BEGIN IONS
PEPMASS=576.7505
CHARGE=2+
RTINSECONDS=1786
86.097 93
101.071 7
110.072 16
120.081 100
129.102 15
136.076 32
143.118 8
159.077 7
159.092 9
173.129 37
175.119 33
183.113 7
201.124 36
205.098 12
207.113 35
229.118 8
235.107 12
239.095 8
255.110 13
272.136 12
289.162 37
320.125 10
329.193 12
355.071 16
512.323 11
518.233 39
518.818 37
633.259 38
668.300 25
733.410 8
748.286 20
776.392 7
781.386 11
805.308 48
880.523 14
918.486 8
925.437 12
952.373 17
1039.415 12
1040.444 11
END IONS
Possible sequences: {"LSFGDN[Deamidated]GGDNR": "very strong, 99%"}
Molecular formula: C46H69N15O20
Error: +1.8 ppm
Matched intensity: 67%
Bonds covered: 8 of 10
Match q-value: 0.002
From protein: Epimerase/dehydratase (FRAAL6256, Q0RCE6)
Protein positions: 258-268
Order not fixed by the main ion series: G7-D9
Annotation: Imm-F 120.081 | Imm-L/I 86.097 | y8 805.308 | y5 518.233 | y6 633.259 | y2 289.162 | a2 173.129 | b2 201.124 | int SF-CO 207.113 | y1 175.119 | y7 748.286 | y9 952.373 | y2-NH3 272.136 | int FG 205.098 | y10 1039.415 | int SF 235.107 | int FGD 320.125 | b2-H2O 183.113

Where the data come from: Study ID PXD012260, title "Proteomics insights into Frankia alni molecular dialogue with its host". The sample is from Frankia alni ACN14a. Experimental condition: strain: ACN14a. For digestion, trypsin was used. The experiment used Q Exactive as its mass spectrometer.